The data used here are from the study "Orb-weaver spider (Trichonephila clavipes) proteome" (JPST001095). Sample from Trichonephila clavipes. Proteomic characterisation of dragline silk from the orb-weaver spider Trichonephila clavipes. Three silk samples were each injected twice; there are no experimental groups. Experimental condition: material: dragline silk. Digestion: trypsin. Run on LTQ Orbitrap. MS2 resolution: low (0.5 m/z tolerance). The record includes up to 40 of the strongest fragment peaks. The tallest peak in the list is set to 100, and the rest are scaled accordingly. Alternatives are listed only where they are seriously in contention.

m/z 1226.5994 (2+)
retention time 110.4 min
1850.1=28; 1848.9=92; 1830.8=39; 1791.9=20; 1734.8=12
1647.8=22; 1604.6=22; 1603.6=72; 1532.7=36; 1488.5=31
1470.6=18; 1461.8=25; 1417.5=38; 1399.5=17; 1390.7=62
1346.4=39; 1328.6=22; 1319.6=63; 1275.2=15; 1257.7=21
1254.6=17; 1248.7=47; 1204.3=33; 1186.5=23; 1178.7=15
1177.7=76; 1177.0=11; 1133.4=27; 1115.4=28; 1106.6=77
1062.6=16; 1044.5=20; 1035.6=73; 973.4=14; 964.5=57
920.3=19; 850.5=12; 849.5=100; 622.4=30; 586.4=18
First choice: GGYGGLVGGSDAAAAAAAADGGLGGLYGR (high, 99%)
Chemical formula: C104H162N32O37 | Error: +2.6 ppm | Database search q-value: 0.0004 | Neutral mass: 2451.184 Da
Fragment annotation: 586.4 = b7-H2O; 622.4 = y6; 849.5 = y9; 850.5 = y9 M+1; 920.3 = b11; 964.5 = y10; 973.4 = b12-H2O; 1035.6 = y11; 1044.5 = b13-H2O; 1062.6 = b13; 1106.6 = y12; 1115.4 = b14-H2O; 1133.4 = b14; 1177.7 = y13; 1178.7 = y13 M+1; 1186.5 = b15-H2O; 1248.7 = y14; 1257.7 = b16-H2O; 1319.6 = y15; 1328.6 = b17-H2O; 1346.4 = b17; 1390.7 = y16; 1399.5 = b18-H2O; 1417.5 = b18; 1461.8 = y17; 1470.6 = b19-H2O; 1488.5 = b19; 1532.7 = y18; 1603.6 = b20; 1604.6 = b20 M+1; 1647.8 = y19; 1734.8 = y20; 1791.9 = y21; 1830.8 = b23; 1848.9 = y22